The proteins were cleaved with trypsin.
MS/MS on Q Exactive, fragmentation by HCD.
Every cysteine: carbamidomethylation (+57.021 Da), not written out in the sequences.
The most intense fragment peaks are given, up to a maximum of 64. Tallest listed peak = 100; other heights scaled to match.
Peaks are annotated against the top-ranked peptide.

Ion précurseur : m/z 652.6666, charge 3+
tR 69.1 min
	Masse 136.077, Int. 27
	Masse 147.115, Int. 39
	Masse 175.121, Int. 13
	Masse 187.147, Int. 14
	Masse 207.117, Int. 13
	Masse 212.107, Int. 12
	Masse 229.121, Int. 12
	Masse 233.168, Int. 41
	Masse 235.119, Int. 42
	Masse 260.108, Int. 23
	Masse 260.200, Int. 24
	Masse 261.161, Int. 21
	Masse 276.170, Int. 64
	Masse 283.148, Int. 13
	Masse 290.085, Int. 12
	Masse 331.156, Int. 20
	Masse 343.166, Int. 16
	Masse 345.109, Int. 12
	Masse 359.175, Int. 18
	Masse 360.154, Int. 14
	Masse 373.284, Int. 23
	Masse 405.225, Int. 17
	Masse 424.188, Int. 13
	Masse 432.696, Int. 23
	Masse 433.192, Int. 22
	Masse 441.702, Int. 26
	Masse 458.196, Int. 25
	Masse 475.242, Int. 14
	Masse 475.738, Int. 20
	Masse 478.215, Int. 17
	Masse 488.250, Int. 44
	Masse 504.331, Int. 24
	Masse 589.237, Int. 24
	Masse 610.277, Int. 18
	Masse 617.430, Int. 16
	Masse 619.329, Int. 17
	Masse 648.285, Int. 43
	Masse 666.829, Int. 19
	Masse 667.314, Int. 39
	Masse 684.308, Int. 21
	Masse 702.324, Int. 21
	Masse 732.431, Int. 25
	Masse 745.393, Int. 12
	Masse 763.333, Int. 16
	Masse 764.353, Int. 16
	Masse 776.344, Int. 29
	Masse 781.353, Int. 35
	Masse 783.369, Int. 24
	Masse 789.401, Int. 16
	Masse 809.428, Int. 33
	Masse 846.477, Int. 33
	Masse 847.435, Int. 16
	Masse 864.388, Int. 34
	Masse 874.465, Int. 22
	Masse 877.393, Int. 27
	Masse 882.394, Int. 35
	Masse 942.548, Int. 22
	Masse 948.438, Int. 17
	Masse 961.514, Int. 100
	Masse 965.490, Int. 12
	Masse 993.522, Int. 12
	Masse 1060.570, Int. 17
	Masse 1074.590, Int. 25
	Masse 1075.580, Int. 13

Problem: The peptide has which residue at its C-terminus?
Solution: Lysine (K)

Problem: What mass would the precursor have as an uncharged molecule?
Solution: 1954.978 Da, found by subtracting 1.00728 from the m/z and multiplying the difference by 3.

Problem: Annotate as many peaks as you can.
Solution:
147.115 → y1
260.200 → y2
373.284 → y3
187.147 → y3 2+
504.331 → y4
732.431 → y6
846.477 → y7
961.514 → y8
1074.590 → y9
235.119 → b2
610.277 → b5
667.314 → b6
781.353 → b7
882.394 → b8
441.702 → b8 2+
331.156 → b3-H2O
478.215 → b4-H2O
763.333 → b7-H2O
864.388 → b8-H2O
432.696 → b8-H2O 2+
433.192 → b8-NH3 2+
343.166 → int LDN
345.109 → int DND
359.175 → int PNF
458.196 → int LDND

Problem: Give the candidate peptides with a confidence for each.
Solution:
- HPNFNGNTLDNDIMLIK, 99%

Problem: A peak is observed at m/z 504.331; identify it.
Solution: m/z 504.331 corresponds to y4, i.e. the last 4 residues (MLIK), charge 1+.

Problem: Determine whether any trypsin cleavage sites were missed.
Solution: No site was missed.